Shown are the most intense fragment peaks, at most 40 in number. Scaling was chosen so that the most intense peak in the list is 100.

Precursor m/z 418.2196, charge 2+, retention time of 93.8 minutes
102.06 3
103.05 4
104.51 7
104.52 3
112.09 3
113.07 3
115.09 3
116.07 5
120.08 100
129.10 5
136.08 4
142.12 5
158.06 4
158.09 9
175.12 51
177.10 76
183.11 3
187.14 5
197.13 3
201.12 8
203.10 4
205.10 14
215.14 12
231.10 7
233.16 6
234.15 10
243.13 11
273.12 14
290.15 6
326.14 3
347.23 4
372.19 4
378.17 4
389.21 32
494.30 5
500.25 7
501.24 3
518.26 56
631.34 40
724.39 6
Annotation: y1 +R = 175.12 | y2 +D = 290.15 | y3 +V = 389.21 | y4 +E = 518.26 | y5 +I = 631.34 | b2 +GF = 205.10 | y1-NH3 = 158.09 | y2-NH3 = 273.12 | y3-NH3 = 372.19 | y4-H2O = 500.25 | a2 = 177.10 | int(IE-CO) = 215.14 | int(IE) = 243.13 | imm(E) = 102.06 | imm(R-NH3) = 112.09 | imm(F) = 120.08
Best match: GFIEVDR - 0.99
Theoretical neutral mass: 834.4236 Da | Precursor neutral mass: 834.425 Da

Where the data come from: Species of origin: Bordetella bronchiseptica. Recorded for this sample: material: cells; medium: Stainer-Scholte medium. Enzymatic digestion was performed using trypsin. What were the spectra measured on? Q Exactive.